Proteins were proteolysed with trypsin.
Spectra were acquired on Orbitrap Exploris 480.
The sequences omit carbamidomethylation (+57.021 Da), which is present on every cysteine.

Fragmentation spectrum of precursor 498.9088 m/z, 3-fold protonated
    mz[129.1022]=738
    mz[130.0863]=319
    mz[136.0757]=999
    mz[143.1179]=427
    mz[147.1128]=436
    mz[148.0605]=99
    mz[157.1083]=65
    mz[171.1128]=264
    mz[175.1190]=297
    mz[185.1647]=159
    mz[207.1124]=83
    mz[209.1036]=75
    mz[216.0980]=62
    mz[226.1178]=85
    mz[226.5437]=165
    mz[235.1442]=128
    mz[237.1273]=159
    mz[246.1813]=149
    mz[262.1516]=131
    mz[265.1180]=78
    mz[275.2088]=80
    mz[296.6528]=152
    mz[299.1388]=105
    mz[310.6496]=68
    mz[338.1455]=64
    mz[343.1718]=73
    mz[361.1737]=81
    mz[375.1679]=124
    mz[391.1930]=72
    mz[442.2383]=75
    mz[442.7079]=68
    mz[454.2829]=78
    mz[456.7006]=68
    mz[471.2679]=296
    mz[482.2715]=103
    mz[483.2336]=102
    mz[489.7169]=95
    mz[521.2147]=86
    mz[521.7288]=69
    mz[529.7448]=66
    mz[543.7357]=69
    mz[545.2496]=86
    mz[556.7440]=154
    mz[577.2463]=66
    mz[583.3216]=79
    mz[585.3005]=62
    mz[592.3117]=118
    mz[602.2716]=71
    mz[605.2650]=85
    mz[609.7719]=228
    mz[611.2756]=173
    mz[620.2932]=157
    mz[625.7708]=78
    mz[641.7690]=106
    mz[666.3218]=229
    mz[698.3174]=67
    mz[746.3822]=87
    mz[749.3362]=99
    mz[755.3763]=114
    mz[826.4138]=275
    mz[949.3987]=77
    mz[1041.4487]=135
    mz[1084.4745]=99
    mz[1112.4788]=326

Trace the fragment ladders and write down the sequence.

Precursor: m/z 498.9088; charge: 3+; neutral mass: 1493.705 Da.

In the y series, reading runs from the C-terminus and begins at water plus a proton (19.018):
y1 147.1128: +128.0950 = K
y2 246.1813: +99.0685 = V
y4 454.2829: +208.1016 = possibly A + H (order not shown)
y5 583.3216: +129.0387 = E
y6 746.3822: +163.0606 = Y
Going from the last y ion to the whole peptide (MH+): 748.33 = residues not identified by this step

Beginning at a proton (1.007), read the b ions from the N-terminus:
b(n) 483.2336: +482.2263 = residues not identified by this step
b(n) 620.2932: +137.0596 = H
b(n) 749.3362: +129.0430 = E
b(n) 1041.4487: +292.1125 = possibly E + Y (order not shown)
b(n) 1112.4788: +71.0301 = A
Remaining mass between the last b ion and MH+ - H2O: 364.22 = residues not identified by this step

Joining the ladders at b 1112.4788 and y 246.1813: 137.06 = H

These steps get as far as [gap 482.2263]HEYEAHVK, leaving the gaps open.

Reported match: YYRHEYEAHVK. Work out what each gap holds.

The gap of 482.2263 is YYR, calculated 482.228.
Calculated mass 1493.705 Da; observed 1493.705 Da.

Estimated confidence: 99%
Labelled peaks: y1-H2O 129.1022 | y1-NH3 130.0863 | Imm-Y 136.0757 | y1 147.1128 | y2 246.1813 | a2 299.1388 | b4²⁺ 310.6496 | EAH internal 338.1455 | b5²⁺ 375.1679 | y4 454.2829 | b6²⁺ 456.7006 | b3 483.2336 | b8²⁺ 556.7440 | y5 583.3216 | b4 620.2932 | y10²⁺ 666.3218 | y6 746.3822 | b5 749.3362 | b7 1041.4487 | b8 1112.4788